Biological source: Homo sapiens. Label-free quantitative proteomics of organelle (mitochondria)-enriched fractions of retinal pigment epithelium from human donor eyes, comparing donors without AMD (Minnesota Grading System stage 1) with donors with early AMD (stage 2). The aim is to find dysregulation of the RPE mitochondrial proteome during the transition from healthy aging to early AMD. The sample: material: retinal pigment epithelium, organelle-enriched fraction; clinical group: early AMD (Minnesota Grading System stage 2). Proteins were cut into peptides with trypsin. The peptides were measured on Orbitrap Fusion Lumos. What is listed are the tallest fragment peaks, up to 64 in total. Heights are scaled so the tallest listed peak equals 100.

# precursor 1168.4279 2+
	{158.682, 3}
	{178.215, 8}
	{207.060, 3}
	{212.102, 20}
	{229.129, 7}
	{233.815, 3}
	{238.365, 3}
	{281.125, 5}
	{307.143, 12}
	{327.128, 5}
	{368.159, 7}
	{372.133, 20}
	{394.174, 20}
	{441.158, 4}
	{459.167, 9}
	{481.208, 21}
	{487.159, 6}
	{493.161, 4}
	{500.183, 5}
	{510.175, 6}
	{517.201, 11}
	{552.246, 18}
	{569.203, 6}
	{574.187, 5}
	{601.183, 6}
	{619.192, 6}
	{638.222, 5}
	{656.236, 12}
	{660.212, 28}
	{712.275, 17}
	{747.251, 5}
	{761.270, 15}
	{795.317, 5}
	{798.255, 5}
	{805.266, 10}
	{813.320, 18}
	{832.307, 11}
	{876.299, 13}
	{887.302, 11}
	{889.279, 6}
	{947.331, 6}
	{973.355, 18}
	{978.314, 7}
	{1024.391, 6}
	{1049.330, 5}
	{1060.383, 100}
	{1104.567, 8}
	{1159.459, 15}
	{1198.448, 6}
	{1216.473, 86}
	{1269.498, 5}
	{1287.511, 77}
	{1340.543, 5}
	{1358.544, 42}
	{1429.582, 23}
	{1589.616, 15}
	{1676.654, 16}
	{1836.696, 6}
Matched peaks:
307.143  y2
394.174  y3
481.208  y4
552.246  y5
712.275  y6
813.320  y7
973.355  y8
1060.383  y9
1159.459  y10
1216.473  y11
1287.511  y12
1358.544  y13
1429.582  y14
1589.616  y15
795.317  y15++
1676.654  y16
1836.696  y17
1024.391  y19++
500.183  b4
660.212  b5
747.251  b6
978.314  b8
1198.448  y11-H2O
1269.498  y12-H2O
1340.543  y13-H2O
889.279  b7-H2O
212.102  int PN
327.128  int DPN
372.133  int PNC[Carbamidomethyl]
459.167  int PNC[Carbamidomethyl]S
487.159  int DPNC[Carbamidomethyl]
619.192  int PNC[Carbamidomethyl]SC[Carbamidomethyl]
Possible identities:
1) [Acetyl]-MDPNC[Carbamidomethyl]SC[Carbamidomethyl]AAAGVSC[Carbamidomethyl]TC[Carbamidomethyl]ASSC[Carbamidomethyl]K, near certain
Modifications: acetylation on the N-terminus, carbamidomethylation on C5, carbamidomethylation on C7, carbamidomethylation on C14, carbamidomethylation on C16 and carbamidomethylation on C20; Calculated mass: 2334.8466 Da; Precursor error: -2.3 ppm; Matched intensity: 78%; Bonds covered: 17 of 20; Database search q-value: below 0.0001; Organism: Homo sapiens; Measured neutral mass: 2334.841 Da; Residues the ladder does not order: M1-D2, P3-N4, C20-K21